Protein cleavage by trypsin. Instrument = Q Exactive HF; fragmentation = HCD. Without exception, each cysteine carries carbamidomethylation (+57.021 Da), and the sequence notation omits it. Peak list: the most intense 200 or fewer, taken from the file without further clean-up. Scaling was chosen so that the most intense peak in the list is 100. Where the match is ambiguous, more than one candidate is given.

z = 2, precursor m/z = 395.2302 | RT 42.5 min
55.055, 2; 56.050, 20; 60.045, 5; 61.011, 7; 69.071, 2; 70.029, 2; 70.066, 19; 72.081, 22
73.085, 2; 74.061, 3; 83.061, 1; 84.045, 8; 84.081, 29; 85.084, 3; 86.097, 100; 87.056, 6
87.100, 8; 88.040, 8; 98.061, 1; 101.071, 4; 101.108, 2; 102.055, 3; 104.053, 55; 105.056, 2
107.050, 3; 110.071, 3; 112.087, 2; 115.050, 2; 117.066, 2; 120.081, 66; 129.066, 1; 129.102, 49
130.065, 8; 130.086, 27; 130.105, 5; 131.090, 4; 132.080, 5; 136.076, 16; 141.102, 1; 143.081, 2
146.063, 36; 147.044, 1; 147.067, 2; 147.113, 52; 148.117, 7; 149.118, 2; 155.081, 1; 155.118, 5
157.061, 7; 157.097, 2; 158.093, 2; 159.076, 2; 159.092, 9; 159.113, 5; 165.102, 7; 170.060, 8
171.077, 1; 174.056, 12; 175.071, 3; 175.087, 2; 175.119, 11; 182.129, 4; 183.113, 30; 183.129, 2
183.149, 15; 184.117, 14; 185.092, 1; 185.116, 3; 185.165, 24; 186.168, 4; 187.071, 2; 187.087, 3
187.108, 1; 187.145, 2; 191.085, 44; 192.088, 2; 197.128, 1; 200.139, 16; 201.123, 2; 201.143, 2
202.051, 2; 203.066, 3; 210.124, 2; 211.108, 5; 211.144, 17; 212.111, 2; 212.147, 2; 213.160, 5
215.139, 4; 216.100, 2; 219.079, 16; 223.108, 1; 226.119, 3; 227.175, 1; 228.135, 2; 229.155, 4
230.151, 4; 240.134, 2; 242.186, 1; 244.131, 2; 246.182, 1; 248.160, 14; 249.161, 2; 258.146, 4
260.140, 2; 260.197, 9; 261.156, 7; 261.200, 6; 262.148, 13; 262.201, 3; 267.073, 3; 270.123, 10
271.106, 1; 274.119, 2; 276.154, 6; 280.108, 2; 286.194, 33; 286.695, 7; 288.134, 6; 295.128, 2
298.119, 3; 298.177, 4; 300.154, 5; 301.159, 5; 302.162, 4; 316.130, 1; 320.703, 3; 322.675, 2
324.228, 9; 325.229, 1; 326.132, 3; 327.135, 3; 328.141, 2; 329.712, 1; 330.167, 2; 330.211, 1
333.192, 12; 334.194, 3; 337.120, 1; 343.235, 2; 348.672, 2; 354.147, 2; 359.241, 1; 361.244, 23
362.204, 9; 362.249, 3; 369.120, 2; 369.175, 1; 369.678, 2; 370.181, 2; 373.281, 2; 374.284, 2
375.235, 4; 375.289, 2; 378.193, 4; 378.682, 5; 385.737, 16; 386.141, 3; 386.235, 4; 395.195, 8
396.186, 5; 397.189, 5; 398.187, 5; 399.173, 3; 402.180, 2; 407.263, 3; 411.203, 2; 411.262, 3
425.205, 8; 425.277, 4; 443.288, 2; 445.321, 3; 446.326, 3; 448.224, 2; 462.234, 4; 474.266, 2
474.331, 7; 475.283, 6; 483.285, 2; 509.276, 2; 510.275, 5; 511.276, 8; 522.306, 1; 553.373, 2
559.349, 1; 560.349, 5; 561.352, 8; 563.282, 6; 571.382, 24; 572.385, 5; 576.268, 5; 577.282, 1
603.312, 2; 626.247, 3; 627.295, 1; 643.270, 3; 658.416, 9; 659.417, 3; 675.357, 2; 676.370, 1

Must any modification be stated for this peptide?
None to report.

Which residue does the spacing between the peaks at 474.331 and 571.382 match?
Peak-to-peak difference 97.051; matches proline (P), residue mass 97.053.

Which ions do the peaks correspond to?
60.045 immonium S, 70.066 immonium P, 74.061 immonium T, 84.081 immonium K-NH3, 85.084 immonium K-NH3 isotope, 86.097 immonium L/I, 87.100 immonium L/I isotope, 101.108 immonium K, 104.053 immonium M, 105.056 immonium M isotope, 129.102 y1-H2O, 130.086 y1-NH3, 130.105 y1-H2O isotope, 131.090 y1-NH3 isotope, 147.113 y1, 148.117 y1 isotope, 149.118 y1 2nd isotope, 191.085 a2, 192.088 a2 isotope, 219.079 b2, 229.155 y4-NH3^2, 230.151 y2-H2O, 248.160 y2, 249.161 y2 isotope, 286.194 y5^2, 286.695 y5^2 isotope, 288.134 a3, 298.119 b3-H2O, 298.177 internal SPI, 316.130 b3, 320.703 y6-H2O^2, 324.228 internal PIL, 325.229 internal PIL isotope, 329.712 y6^2, 343.235 y3-H2O, 361.244 y3, 362.249 y3 isotope, 411.203 b4-H2O, 411.262 internal SPIL, 425.277 internal PILT, 474.331 y4, 553.373 y5-H2O, 571.382 y5, 572.385 y5 isotope, 658.416 y6, 659.417 y6 isotope

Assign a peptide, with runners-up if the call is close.
MSPILTK
Chance of being right: 99%

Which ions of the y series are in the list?
y1, y2, y3, y4, y5 and y6.

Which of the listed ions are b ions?
b2 and b3.

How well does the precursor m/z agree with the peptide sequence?
m/z calculated: 395.2306. Resulting error: -1.0 ppm.

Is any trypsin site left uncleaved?
No site was missed.